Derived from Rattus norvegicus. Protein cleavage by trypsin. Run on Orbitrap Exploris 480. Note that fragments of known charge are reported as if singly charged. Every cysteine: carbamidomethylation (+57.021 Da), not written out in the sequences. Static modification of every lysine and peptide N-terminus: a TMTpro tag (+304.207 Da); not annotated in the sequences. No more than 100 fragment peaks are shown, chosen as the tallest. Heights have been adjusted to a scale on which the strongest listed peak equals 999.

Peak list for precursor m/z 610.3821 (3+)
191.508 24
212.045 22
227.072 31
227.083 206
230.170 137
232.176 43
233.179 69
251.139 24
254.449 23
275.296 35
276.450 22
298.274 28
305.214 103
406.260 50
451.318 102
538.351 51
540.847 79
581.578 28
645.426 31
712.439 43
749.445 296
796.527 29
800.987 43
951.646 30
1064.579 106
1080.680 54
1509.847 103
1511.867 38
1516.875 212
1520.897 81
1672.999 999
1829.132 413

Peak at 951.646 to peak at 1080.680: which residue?
The two peaks differ by 129.034; this matches glutamate (E), residue mass 129.043.

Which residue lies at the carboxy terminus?
Lysine, i.e. K.

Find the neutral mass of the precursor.
1828.124 Da, obtained as 3 × (m/z − 1.00728).

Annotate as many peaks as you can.
y1+ +K 451.318
y2+ +S 538.351
y4+ +PN 749.445
y7++ +LKE 712.439
b1+ +T 406.260
b3+ +LK 951.646
b4+ +E 1080.680
b4++ 540.847
p+ 1829.132
tag ion 305.214

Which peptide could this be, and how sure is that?
TLKEPNSK
Confidence: 99%

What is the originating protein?
Band 4.1-like protein 1 (Epb41l1, Q9WTP0), residues 517 to 524.

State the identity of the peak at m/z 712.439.
The peak at m/z 712.439 comes from y7++, that is, the last 7 residues (LKEPNSK), charge 2+.